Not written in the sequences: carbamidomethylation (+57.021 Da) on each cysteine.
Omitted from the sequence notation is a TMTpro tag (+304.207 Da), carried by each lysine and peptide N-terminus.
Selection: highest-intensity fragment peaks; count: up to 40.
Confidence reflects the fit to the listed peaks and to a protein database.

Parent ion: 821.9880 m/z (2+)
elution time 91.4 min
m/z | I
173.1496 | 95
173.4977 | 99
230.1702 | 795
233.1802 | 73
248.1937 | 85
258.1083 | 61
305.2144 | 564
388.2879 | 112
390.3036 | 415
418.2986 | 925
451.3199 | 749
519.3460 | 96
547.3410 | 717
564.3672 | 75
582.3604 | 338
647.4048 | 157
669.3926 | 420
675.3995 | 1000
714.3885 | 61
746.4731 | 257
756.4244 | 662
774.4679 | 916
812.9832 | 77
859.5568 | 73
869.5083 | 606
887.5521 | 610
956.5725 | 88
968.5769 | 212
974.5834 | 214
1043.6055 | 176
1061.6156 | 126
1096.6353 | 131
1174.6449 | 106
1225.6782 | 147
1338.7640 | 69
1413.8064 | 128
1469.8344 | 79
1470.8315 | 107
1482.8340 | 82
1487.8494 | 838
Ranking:
1. LEQVLSSMK	99%
PTMs: only the fixed ones; Mass error: -0.4 ppm; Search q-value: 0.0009; Protein: Isocitrate dehydrogenase [NAD] subunit beta, mitochondrial (Idh3B, Q68FX0); Protein positions: 97-105; Protein's organism: Rattus norvegicus
Annotation: 451.3199: y1; 582.3604: y2; 669.3926: y3; 756.4244: y4; 869.5083: y5; 968.5769: y6; 1096.6353: y7; 1225.6782: y8; 418.2986: b1; 547.3410: b2; 675.3995: b3; 774.4679: b4; 887.5521: b5; 974.5834: b6; 1061.6156: b7; 956.5725: b6-18; 1043.6055: b7-18; 1174.6449: b8-18; 390.3036: a1; 519.3460: a2; 647.4048: a3; 746.4731: a4; 859.5568: a5; 812.9832: parent-18^2+; 258.1083: internal-EQ; 305.2144: whole tag

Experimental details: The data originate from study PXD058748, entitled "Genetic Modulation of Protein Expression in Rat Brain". The biological source of the sample is Rattus norvegicus. The sample: material: whole brain. Digestion enzyme: trypsin. The fragmentation method was HCD, and the measurements were made on Orbitrap Fusion.